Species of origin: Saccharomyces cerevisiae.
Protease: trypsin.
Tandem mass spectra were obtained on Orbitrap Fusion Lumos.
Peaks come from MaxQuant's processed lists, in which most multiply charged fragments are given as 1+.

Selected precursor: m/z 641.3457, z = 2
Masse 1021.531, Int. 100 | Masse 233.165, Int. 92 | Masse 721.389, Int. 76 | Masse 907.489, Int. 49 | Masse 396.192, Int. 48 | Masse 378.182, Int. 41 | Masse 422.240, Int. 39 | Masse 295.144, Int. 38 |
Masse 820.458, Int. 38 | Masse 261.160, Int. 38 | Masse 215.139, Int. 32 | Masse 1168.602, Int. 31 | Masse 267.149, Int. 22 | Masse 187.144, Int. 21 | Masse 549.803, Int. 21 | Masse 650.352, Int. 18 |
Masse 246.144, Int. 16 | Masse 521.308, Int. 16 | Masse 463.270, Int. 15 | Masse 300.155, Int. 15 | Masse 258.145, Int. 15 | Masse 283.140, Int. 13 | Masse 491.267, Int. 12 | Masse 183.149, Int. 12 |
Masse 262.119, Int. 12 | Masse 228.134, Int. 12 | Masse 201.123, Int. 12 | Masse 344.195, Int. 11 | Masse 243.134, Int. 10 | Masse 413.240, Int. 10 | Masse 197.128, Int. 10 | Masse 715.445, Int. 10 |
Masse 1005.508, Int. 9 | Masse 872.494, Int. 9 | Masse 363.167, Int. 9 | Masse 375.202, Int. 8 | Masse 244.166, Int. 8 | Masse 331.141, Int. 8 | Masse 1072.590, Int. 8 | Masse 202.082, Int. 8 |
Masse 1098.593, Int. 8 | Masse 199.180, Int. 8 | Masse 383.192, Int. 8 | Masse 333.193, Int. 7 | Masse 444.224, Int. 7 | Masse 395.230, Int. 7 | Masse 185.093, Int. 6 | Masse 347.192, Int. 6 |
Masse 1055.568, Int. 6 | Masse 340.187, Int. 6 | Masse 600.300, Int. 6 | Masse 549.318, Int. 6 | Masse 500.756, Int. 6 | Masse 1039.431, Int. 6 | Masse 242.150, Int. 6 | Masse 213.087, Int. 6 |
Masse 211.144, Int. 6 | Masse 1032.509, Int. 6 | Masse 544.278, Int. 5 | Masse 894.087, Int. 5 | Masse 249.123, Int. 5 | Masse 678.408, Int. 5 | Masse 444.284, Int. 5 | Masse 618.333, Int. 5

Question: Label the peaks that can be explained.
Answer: [(422.240, "y3"), (521.308, "y4"), (650.352, "y5"), (721.389, "y6"), (820.458, "y7"), (907.489, "y8"), (1021.531, "y9"), (1168.602, "y10"), (261.160, "b2"), (375.202, "b3"), (258.145, "y2-NH3"), (444.224, "b4-H2O"), (544.278, "b5-NH3"), (233.165, "a2"), (202.082, "int. NS"), (262.119, "int. FN"), (300.155, "int. VAE")]

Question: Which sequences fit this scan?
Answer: IFNSVAEVFQK 99%

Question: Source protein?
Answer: Condensin complex subunit 3 (YCG1, Q06680), residues 13 to 23.

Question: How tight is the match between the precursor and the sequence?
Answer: Calculated m/z 641.3455 implies an error of +0.3 ppm.

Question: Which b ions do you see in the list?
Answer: b2 and b3.

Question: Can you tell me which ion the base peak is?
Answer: The ion observed at m/z 1021.531 is y9. It represents the last 9 residues (NSVAEVFQK), charge 1+.